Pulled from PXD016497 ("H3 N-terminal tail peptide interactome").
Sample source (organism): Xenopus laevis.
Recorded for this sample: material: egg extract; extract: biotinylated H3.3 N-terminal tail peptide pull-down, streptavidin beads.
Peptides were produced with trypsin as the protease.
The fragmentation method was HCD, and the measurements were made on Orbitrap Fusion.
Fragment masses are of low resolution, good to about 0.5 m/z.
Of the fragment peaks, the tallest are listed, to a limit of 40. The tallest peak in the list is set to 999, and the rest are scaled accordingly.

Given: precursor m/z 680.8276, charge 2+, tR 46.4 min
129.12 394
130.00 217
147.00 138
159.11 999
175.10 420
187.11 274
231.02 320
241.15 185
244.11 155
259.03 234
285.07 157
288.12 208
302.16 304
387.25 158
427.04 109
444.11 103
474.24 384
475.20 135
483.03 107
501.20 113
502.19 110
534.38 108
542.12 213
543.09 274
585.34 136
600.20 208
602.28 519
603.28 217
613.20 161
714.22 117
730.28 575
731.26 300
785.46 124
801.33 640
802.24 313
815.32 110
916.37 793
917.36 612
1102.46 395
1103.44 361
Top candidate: EEWDAQQSVIR
Posterior probability: 99%
PTMs: none | Formula: C58H89N17O21 | Calculated mass: 1359.6419 Da | Precursor error: -0.9 ppm | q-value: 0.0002 | Source protein: ADP-ribosylation factor-like protein 6-interacting protein 4 (arl6ip4, Q3KPW4) | Protein's organism: Xenopus laevis | Precursor neutral mass: 1359.641 Da | Order taken from the database: none
Peak annotations: immonium W = 159.11; y8 = 916.37; y7 = 801.33; y6 = 730.28; y5 = 602.28; y1 = 175.10; y9 = 1102.46; y4 = 474.24; a2 = 231.02; y7 iso1 = 802.24; y5^2 = 302.16; y6 iso1 = 731.26; b2 = 259.03; y5 iso1 = 603.28; b4-H2O = 542.12; y2 = 288.12; b2-H2O = 241.15; b5-H2O = 613.20; y3 = 387.25; y5-NH3 = 585.34; y4 iso1 = 475.20; b3-H2O = 427.04